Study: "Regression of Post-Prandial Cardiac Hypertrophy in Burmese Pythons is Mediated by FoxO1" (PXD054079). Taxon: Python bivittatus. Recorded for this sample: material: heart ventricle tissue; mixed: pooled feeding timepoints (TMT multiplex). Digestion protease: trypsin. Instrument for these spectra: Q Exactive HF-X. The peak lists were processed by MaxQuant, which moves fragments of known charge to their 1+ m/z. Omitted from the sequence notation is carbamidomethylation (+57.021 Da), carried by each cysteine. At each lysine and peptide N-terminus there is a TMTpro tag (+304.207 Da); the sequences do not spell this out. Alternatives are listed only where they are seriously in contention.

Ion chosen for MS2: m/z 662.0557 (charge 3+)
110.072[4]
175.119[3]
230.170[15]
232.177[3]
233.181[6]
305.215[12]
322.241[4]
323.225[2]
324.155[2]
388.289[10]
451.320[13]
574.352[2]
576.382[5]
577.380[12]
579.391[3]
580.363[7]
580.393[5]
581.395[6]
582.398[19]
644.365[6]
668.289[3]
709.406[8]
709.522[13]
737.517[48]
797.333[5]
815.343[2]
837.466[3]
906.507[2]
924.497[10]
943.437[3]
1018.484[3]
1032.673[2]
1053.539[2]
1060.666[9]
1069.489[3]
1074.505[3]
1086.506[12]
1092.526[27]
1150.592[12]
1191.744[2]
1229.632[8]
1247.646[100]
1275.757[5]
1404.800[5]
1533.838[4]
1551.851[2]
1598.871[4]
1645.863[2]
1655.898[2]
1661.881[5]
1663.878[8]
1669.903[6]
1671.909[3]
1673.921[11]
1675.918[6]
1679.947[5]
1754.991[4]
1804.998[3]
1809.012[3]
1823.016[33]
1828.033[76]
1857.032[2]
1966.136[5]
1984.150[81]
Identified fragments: 305.215 = intact tag | 324.155 = internal PPE | 451.320 = y1 | 574.352 = b5^2+ | 580.363 = y2 | 668.289 = internal PPESQE | 709.406 = y3 | 709.522 = a1 | 737.517 = b1 | 837.466 = y4 | 924.497 = y5 | 1032.673 = a4 | 1053.539 = y6 | 1060.666 = b4 | 1150.592 = y7 | 1229.632 = y8-18 | 1247.646 = y8 | 1275.757 = b6 | 1404.800 = b7 | 1533.838 = b8 | 1984.150 = prec
Likeliest peptide: KPPESQEEK
Assignment confidence: 0.99
Formula: C69[13C]21H149N15[15N]6O27 | Calculated monoisotopic mass: 1983.1458 Da | Precursor mass error: -0.3 ppm | Cleavages seen: 8 of 8 | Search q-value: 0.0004 | Protein's organism: Python bivittatus